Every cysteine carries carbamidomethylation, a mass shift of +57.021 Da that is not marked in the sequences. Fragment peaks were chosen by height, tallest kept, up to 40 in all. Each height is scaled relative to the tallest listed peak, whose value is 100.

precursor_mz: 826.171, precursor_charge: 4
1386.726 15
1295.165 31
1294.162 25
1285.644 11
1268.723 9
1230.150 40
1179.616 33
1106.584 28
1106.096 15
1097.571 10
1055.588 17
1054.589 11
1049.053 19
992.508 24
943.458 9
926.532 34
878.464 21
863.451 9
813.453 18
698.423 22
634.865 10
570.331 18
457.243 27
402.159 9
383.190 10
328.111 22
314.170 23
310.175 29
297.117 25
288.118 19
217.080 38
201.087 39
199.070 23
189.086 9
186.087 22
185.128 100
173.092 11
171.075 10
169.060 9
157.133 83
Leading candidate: IAESEGQQTFNILDRTDDTLQLDKLFYK
Estimated confidence: 99%
Other contenders: none
Elemental formula: C146H229N37O50
Theoretical neutral mass: 3300.6514 Da
Bonds covered: 17 of 27
Order taken from the database: I1-A2, S4-E5, G6-Q7, I12-D14, R15-D18, T19-L20, Y27-K28
Ion assignments: 310.175 y2; 457.243 y3; 570.331 y4; 698.423 y5; 813.453 y6; 926.532 y7; 1054.589 y8; 1268.723 y10; 634.865 y10++; 878.464 y14++; 1049.053 y17++; 1106.096 y18++; 1179.616 y19++; 1230.150 y20++; 1294.162 y21++; 1386.726 y23++; 185.128 b2; 314.170 b3; 1097.571 y18-NH3++; 1285.644 y21-NH3++; 383.190 b4-H2O; 157.133 a2; 173.092 int AE-CO; 186.087 int GQ; 189.086 int ES-CO; 199.070 int ES-H2O; 201.087 int AE; 217.080 int ES; 288.118 int AES; 402.159 int SEGQ

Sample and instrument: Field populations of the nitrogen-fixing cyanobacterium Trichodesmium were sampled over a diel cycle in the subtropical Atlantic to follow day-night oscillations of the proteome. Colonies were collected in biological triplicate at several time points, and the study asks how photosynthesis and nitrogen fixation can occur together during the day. Sample details: organism: Trichodesmium; material: colonies of mixed morphology; setting: open ocean surface, subtropical Atlantic; extract: SDS protein extract, tryptic digest. Protein cleavage by trypsin. Instrument | Q Exactive HF.